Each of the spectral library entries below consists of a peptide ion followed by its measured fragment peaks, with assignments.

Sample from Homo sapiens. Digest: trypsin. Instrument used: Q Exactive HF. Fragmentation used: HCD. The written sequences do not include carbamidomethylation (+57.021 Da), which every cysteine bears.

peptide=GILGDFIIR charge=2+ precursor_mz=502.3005
```text
	116.875 44
	120.081 338 "F immonium"
	132.102 51
	143.118 1000 "a2"
	143.387 52
	171.113 281 "b2"
	175.119 116 "y1"
	195.542 44
	201.123 71
	235.107 46
	247.645 48
	397.843 45
	401.287 74 "y3"
	405.216 47
	433.208 83 "internal LGDF"
	446.352 55
	507.364 47
	548.355 361 "y4"
	663.382 66 "y5"
	720.403 661 "y6"
	833.489 538 "y7"
```
Conf.: almost certain, 99%

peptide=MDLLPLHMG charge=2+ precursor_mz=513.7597
```text
	104.053 514 "M immonium"
	110.072 660 "H immonium"
	120.081 245
	126.309 99
	135.425 103
	136.076 131
	181.703 92
	201.069 133
	201.416 98
	211.302 564
	219.080 143 "a2"
	247.075 848 "b2"
	251.150 174 "internal LH"
	269.106 148 "internal HM"
	271.470 96
	274.121 98
	307.541 104
	344.139 1000 "y3"
	348.203 233 "internal PLH"
	360.160 499 "b3"
	381.500 104
	433.255 113
	554.275 591 "y5"
	573.125 105
	634.502 106
	797.345 110
```
Conf.: highly likely, 95%